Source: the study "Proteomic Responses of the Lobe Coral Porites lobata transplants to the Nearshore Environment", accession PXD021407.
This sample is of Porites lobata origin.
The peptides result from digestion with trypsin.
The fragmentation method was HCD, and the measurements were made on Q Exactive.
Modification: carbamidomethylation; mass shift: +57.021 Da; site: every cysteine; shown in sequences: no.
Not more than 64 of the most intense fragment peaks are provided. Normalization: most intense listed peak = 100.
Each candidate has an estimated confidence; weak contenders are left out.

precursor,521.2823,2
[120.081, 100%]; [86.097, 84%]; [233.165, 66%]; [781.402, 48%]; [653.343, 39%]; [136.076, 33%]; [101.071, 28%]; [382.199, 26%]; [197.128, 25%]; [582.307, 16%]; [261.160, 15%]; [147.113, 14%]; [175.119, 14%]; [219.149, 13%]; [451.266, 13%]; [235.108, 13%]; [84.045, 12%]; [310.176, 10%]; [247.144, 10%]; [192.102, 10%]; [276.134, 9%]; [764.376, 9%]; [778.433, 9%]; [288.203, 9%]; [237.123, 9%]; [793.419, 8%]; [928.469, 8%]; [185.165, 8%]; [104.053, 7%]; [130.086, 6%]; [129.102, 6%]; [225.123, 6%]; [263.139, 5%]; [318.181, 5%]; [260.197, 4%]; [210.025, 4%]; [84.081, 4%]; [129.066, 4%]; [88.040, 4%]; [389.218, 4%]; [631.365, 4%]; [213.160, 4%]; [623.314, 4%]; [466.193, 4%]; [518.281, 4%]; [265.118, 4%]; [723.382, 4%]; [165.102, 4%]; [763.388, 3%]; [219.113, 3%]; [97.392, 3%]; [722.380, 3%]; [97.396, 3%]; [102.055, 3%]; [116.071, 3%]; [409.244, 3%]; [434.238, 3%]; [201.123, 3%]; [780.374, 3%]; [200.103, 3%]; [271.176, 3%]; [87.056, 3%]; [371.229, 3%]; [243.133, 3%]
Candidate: LFQAMYLR (prob. 99%)
Modifications: none
Mass error: +2.2 ppm
Intensity explained: 65%
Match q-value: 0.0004
Protein match: Sushi, von Willebrand factor type A, EGF and pentraxin domain-containing protein 1 (PLOB_00031177, A0ABN8MTQ9)
Protein positions: 1858-1865
Species: Porites lobata
Fragment annotation:
[120.081, 100%] <F immonium>; [86.097, 84%] <L/I immonium>; [233.165, 66%] <a2>; [781.402, 48%] <y6>; [653.343, 39%] <y5>; [136.076, 33%] <Y immonium>; [101.071, 28%] <Q immonium>; [382.199, 26%] <n/a>; [197.128, 25%] <n/a>; [582.307, 16%] <y4>; [261.160, 15%] <b2>; [147.113, 14%] <n/a>; [175.119, 14%] <y1>; [219.149, 13%] <n/a>; [451.266, 13%] <y3>; [235.108, 13%] <n/a>; [84.045, 12%] <Q-NH3 immonium>; [310.176, 10%] <n/a>; [247.144, 10%] <n/a>; [192.102, 10%] <n/a>; [276.134, 9%] <internal-FQ>; [764.376, 9%] <y6-NH3>; [778.433, 9%] <n/a>; [288.203, 9%] <y2>; [237.123, 9%] <n/a>; [793.419, 8%] <n/a>; [928.469, 8%] <y7>; [185.165, 8%] <n/a>; [104.053, 7%] <M immonium>; [130.086, 6%] <n/a>; [129.102, 6%] <n/a>; [225.123, 6%] <n/a>; [263.139, 5%] <n/a>; [318.181, 5%] <n/a>; [260.197, 4%] <n/a>; [210.025, 4%] <n/a>; [84.081, 4%] <n/a>; [129.066, 4%] <n/a>; [88.040, 4%] <n/a>; [389.218, 4%] <b3>; [631.365, 4%] <n/a>; [213.160, 4%] <n/a>; [623.314, 4%] <n/a>; [466.193, 4%] <n/a>; [518.281, 4%] <n/a>; [265.118, 4%] <n/a>; [723.382, 4%] <n/a>; [165.102, 4%] <n/a>; [763.388, 3%] <n/a>; [219.113, 3%] <n/a>; [97.392, 3%] <n/a>; [722.380, 3%] <n/a>; [97.396, 3%] <n/a>; [102.055, 3%] <n/a>; [116.071, 3%] <n/a>; [409.244, 3%] <n/a>; [434.238, 3%] <y3-NH3>; [201.123, 3%] <n/a>; [780.374, 3%] <n/a>; [200.103, 3%] <internal-QA>; [271.176, 3%] <y2-NH3>; [87.056, 3%] <n/a>; [371.229, 3%] <n/a>; [243.133, 3%] <n/a>